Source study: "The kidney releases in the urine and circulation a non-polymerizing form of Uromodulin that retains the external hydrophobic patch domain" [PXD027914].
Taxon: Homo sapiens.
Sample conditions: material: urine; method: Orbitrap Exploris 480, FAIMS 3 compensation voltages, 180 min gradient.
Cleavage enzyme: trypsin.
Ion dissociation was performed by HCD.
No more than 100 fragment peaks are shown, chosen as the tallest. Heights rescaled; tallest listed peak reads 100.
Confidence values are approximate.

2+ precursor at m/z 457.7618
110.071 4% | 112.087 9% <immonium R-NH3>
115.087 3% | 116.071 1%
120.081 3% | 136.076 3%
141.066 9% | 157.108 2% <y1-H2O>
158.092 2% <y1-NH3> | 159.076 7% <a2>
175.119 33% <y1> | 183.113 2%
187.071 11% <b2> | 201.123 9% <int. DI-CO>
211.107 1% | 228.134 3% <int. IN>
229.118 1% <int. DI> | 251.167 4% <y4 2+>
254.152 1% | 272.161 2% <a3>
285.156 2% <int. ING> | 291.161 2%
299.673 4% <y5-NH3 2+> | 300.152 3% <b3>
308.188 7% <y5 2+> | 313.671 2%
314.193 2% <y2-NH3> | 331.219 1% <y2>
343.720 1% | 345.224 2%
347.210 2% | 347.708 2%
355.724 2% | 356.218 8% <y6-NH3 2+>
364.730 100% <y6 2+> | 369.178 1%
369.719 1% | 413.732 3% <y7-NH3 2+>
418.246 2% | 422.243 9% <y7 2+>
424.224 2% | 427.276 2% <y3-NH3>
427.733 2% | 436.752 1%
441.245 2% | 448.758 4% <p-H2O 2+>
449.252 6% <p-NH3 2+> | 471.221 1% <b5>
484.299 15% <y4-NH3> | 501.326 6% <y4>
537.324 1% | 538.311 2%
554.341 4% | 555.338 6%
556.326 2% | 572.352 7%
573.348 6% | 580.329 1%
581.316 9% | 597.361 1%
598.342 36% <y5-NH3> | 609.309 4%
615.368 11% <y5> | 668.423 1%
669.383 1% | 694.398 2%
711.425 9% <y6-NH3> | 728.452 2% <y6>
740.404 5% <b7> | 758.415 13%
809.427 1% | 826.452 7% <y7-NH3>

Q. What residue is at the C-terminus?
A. Arginine, symbol R.

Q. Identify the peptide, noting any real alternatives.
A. ADINGLRR
Match probability: 85%
Not ruled out: ADLNGLRR, 15%
These differ only by I and L, which have the same mass.

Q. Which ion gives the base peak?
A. m/z 364.730 represents y6 2+, namely the last 6 residues (INGLRR), charge 2+.

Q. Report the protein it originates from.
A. Keratin, type I cuticular Ha2 (KRT32, Q14532), residues 197 to 204; it is shared, with other genes numbering 10.

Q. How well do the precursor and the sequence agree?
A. Theoretical m/z = 457.7620, thus error = -0.3 ppm.